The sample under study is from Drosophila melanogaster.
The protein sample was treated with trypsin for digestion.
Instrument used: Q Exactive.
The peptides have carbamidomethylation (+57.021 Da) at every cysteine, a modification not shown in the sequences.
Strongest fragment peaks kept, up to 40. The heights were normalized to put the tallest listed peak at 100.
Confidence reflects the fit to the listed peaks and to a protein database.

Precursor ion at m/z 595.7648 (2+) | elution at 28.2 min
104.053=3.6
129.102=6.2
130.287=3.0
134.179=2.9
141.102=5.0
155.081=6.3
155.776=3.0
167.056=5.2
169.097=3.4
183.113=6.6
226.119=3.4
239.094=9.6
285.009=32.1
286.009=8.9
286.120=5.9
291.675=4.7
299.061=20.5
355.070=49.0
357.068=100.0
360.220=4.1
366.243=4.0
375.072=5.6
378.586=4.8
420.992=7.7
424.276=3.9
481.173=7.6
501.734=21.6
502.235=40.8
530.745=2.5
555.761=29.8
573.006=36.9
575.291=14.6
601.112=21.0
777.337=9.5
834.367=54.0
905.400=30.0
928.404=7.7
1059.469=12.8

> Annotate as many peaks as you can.
y5 575.291, y7 +SD 777.337, y8 +G 834.367, y9 +A 905.400, y10^2 +P 501.734, y11 +G 1059.469, b3 +MGP 286.120, GPA internal 226.119, imm M 104.053

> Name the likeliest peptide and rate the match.
- MGPAGSDQNTGR - high

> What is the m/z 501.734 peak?
The annotation at m/z 501.734 is y10^2, which stands for the last 10 residues (PAGSDQNTGR), charge 2+.

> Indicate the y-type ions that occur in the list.
y5, y7, y8, y9, y10 and y11.

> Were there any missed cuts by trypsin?
No missed sites.